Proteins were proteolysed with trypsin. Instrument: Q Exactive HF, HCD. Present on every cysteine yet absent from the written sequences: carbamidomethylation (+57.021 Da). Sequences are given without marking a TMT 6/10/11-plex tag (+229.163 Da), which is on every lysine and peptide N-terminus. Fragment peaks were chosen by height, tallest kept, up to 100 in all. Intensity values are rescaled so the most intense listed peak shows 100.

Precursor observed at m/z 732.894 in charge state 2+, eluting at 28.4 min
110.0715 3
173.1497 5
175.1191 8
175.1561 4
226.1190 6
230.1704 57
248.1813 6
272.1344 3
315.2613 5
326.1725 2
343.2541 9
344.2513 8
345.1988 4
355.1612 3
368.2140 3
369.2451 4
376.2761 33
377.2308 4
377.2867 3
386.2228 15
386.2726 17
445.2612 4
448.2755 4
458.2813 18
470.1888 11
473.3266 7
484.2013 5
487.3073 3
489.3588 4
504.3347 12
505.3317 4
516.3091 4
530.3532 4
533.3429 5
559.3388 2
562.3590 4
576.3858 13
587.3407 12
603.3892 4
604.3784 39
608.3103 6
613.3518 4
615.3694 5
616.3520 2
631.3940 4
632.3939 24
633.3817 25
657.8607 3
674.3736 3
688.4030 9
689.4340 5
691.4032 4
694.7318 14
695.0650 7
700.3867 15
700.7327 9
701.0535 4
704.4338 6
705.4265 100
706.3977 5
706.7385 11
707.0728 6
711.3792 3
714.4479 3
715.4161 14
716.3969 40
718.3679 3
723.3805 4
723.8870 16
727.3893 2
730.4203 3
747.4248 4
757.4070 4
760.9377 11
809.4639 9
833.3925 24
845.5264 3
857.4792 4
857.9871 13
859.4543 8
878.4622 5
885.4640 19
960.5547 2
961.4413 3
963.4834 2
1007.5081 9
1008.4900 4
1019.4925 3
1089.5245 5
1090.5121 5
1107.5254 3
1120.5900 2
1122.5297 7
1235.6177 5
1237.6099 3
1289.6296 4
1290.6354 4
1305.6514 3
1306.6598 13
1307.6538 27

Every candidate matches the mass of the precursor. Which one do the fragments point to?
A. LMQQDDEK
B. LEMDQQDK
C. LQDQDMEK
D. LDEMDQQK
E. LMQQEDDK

Chosen: D (LDEMDQQK). Series b and y, matched ions: 5 for A, 6 for B, 4 for C, 12 for D and 6 for E.

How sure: 99%
Annotated peaks:
376.2761,y1
504.3347,y2
632.3939,y3
747.4248,y4
878.4622,y5
1007.5081,y6
1122.5297,y7
343.2541,b1
458.2813,b2
718.3679,b4
833.3925,b5
961.4413,b6
487.3073,y2-NH3
615.3694,y3-NH3
315.2613,a1
723.8870,parent-H2O++
230.1704,intact tag